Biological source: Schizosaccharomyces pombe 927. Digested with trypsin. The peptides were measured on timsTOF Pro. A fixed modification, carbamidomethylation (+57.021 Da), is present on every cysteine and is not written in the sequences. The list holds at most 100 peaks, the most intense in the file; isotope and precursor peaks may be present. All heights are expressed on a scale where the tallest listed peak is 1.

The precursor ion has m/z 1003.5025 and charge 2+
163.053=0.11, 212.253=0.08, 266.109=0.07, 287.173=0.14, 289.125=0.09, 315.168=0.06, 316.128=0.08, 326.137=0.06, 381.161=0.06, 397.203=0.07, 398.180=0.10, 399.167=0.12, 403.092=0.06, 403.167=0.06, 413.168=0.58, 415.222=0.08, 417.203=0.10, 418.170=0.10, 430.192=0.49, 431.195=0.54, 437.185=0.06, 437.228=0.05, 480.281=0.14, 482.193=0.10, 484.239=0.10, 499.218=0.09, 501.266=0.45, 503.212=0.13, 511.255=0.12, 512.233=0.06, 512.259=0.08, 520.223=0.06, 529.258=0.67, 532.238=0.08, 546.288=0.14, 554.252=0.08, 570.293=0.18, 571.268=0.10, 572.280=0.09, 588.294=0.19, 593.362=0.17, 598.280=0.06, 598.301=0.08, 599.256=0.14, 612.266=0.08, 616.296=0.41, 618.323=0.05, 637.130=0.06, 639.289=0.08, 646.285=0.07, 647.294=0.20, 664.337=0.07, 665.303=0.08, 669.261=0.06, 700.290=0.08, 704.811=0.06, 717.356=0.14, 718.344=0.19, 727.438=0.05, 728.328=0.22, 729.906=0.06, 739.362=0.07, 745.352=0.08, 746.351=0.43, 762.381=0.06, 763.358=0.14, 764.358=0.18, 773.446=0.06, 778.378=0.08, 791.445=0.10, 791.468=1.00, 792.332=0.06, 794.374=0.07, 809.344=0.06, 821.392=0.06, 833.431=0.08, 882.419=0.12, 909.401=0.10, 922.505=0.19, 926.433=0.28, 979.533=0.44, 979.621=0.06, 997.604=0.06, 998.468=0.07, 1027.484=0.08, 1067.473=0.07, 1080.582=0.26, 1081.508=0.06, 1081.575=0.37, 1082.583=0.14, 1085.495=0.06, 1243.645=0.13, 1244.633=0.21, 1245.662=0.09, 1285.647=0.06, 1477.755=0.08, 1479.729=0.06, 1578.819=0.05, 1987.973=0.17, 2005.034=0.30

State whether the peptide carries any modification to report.
No, none.

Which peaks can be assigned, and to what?
- a3, 287.173
- b3, 315.168
- b4-NH3, 413.168
- int. IDVS, 415.222
- b4, 430.192
- y4, 480.281
- int. SFYT, 499.218
- a5, 501.266
- b5-H2O, 511.255
- b5-NH3, 512.233
- b5-H2O isotope, 512.259
- b5, 529.258
- y5, 593.362
- b6-H2O, 598.280
- b6-NH3, 599.256
- b6, 616.296
- y13++, 739.362
- b7-H2O, 745.352
- b7-NH3, 746.351
- b7, 763.358
- y7-H2O, 773.446
- y7, 791.468
- b8-NH3, 909.401
- y8, 922.505
- b8, 926.433
- y9, 979.533
- b9, 1027.484
- b10-NH3, 1067.473
- y10, 1080.582
- y11, 1243.645
- y13, 1477.755

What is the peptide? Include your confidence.
1. SNIDVSFYTGMPTLFSVK (confident, 99%)

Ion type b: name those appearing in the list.
b3, b4, b5, b6, b7, b8 and b9.

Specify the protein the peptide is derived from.
Sulfide:quinone oxidoreductase, mitochondrial (hmt2, O94284), residues 226 to 243.

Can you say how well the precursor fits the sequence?
m/z (calc) = 1003.5006; error = +1.9 ppm.